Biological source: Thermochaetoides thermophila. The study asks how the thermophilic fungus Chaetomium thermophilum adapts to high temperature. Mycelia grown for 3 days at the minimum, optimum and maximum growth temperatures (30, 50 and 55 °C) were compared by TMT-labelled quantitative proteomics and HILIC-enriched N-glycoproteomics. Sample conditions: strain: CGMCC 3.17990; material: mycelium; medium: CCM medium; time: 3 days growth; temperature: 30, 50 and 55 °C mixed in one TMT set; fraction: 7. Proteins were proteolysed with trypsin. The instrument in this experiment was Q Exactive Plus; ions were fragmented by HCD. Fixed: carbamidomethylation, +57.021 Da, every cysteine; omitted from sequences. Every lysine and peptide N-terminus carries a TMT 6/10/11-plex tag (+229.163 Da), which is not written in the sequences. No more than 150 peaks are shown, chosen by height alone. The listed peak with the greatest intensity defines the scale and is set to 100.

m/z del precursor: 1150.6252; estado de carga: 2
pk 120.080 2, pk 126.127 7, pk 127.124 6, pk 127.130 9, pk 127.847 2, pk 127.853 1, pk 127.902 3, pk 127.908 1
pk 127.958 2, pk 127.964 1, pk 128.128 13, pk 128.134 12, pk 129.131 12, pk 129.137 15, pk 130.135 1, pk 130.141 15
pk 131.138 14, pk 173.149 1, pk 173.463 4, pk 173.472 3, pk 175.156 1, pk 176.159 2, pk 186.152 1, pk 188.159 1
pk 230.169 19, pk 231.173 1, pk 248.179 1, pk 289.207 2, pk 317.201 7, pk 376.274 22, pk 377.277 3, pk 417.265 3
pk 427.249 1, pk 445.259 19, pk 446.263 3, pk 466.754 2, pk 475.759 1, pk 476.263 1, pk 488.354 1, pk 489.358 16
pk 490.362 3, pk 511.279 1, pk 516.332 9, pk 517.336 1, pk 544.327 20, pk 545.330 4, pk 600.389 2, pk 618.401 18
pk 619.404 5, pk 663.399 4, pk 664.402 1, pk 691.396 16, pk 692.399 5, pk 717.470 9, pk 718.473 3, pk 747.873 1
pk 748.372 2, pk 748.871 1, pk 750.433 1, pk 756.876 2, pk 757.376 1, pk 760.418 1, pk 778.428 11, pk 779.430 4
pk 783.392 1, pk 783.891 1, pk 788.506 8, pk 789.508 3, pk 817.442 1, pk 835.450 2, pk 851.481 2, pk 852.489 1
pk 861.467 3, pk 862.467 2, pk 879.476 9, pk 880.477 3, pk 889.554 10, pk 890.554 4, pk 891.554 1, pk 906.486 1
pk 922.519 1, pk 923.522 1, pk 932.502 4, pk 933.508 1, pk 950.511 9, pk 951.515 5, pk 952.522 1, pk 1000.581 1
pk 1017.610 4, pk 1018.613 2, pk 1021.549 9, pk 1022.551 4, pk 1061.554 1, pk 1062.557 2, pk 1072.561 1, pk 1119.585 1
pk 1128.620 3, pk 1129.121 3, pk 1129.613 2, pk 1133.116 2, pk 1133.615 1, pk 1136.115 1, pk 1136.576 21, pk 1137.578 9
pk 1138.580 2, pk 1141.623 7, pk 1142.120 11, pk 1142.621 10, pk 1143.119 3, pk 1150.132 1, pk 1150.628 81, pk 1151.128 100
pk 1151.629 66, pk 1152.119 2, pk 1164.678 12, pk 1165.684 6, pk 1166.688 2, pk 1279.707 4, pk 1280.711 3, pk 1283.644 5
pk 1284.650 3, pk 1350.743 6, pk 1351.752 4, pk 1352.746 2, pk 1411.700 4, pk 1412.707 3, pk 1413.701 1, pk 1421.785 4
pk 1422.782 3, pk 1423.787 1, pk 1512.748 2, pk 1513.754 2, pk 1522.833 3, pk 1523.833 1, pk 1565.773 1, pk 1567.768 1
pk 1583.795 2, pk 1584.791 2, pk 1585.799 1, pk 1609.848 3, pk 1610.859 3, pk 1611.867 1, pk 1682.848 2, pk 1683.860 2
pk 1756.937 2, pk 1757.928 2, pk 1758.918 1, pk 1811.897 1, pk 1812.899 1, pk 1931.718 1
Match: SQVFSTAADFQTAVEIK
Probability correct: 0.99
Close rivals: none found
Molecular formula: C98[13C]8H168N22[15N]2O32
Intensity explained: 93%
Protein's organism: Chaetomium thermophilum
Order taken from the database: none
Ion assignments: 1151.128 = prec 2+ 13C, 1150.628 = prec 2+, 1151.629 = prec 2+ 13C2, 376.274 = y1, 1136.576 = b9, 544.327 = b3, 230.169 = tag ion, 445.259 = b2, 618.401 = y3, 489.358 = y2, 691.396 = b4, 130.141 = reporter ion, 129.137 = reporter ion, 131.138 = reporter ion, 128.128 = reporter ion, 1164.678 = y8, 129.131 = reporter ion, 128.134 = reporter ion, 1142.120 = prec-NH3 2+, 778.428 = b5, 1142.621 = prec-NH3 2+ 13C, 889.554 = y6, 516.332 = a3, 950.511 = b7, 1137.578 = b9 13C, 879.476 = b6, 127.130 = reporter ion, 1021.549 = b8, 717.470 = y4, 788.506 = y5, 317.201 = b1, 126.127 = reporter ion, 1141.623 = prec-H2O 2+, 127.124 = reporter ion, 1165.684 = y8 13C, 1350.743 = y10, 692.399 = b4 13C, 619.404 = y3 13C, 951.515 = b7 13C, 1283.644 = b10, 1421.785 = y11, 545.330 = b3 13C, 1017.610 = y7, 1279.707 = y9, 932.502 = b7-H2O, 1022.551 = b8 13C, 890.554 = y6 13C, 1351.752 = y10 13C, 779.430 = b5 13C, 1411.700 = b11, 663.399 = a4, 861.467 = b6-H2O, 417.265 = a2, 1280.711 = y9 13C, 490.362 = y2 13C, 1143.119 = prec-NH3 2+ 13C2, 1610.859 = y13 13C, 1284.650 = b10 13C, 377.277 = y1 13C, 1422.782 = y11 13C, 1609.848 = y13, 789.508 = y5 13C, 880.477 = b6 13C, 1522.833 = y12, 718.473 = y4 13C, 446.263 = b2 13C, 1412.707 = b11 13C, 851.481 = a6, 1138.580 = b9 13C2, 1683.860 = b14 13C, 120.080 = imm. F, 1166.688 = y8 13C2, 1757.928 = y14 13C, 862.467 = b6-H2O 13C, 1756.937 = y14, 1583.795 = b13, 289.207 = a1, 1512.748 = b12, 1513.754 = b12 13C, 1584.791 = b13 13C, 1682.848 = b14, 1018.613 = y7 13C, 1352.746 = y10 13C2, 600.389 = y3-H2O, 922.519 = a7, 517.336 = a3 13C, 1523.833 = y12 13C, 933.508 = b7-H2O 13C, 1565.773 = b13-H2O, 1812.899 = b15 13C, 1413.701 = b11 13C2, 231.173 = tag ion 13C, 1811.897 = b15, 750.433 = a5, 760.418 = b5-H2O, 1611.867 = y13 13C2, 1000.581 = y7-NH3, 923.522 = a7 13C, 1423.787 = y11 13C2, 130.135 = reporter ion, 852.489 = a6 13C, 427.249 = b2-H2O, 891.554 = y6 13C2, 664.402 = a4 13C, 952.522 = b7 13C2, 1585.799 = b13 13C2, 1758.918 = y14 13C2